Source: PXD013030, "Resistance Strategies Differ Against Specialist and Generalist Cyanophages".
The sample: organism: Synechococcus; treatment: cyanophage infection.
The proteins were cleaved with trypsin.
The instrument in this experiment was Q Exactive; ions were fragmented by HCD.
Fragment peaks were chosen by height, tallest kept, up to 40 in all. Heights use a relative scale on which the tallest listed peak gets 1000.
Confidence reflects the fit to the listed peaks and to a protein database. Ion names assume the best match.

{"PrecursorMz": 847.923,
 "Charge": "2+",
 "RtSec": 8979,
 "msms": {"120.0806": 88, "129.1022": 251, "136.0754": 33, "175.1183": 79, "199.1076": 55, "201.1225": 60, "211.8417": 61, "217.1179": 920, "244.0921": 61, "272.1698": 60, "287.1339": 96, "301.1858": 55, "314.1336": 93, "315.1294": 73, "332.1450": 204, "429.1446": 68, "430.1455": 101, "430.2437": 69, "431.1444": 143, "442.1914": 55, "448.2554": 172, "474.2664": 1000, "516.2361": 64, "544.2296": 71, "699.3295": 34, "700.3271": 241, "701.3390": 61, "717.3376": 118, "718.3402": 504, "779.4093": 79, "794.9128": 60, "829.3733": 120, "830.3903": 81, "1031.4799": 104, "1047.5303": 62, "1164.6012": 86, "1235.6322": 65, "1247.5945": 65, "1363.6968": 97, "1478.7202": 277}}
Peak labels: 217.1179 -> y(2)+ +PT | 332.1450 -> y(3)+ +D | 701.3390 -> y(7)+ | 1247.5945 -> y(12)+ | 301.1858 -> b(3)+ +ATK | 448.2554 -> b(4)+ +F | 779.4093 -> b(7)+ +PSF | 1164.6012 -> b(11)+ | 1235.6322 -> b(12)+ +A | 1363.6968 -> b(13)+ +Q | 1478.7202 -> b(14)+ +D | 199.1076 -> y(2)-H2O+ | 314.1336 -> y(3)-H2O+ | 442.1914 -> y(4)-H2O+ | 430.2437 -> b(4)-H2O+ | 244.0921 -> internal QD | 315.1294 -> internal AQD | 474.2664 -> internal TKFP | 120.0806 -> imm. F
Likeliest peptide: ATKFPSFSQGLAQDPT
Reliability: 99%
Other candidates: -
Modifications: none | Chemical formula: C76H115N19O25 | Theoretical neutral mass: 1693.8312 Da | Explained intensity: 60% | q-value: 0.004 | Cleavage: one end was not made by the enzyme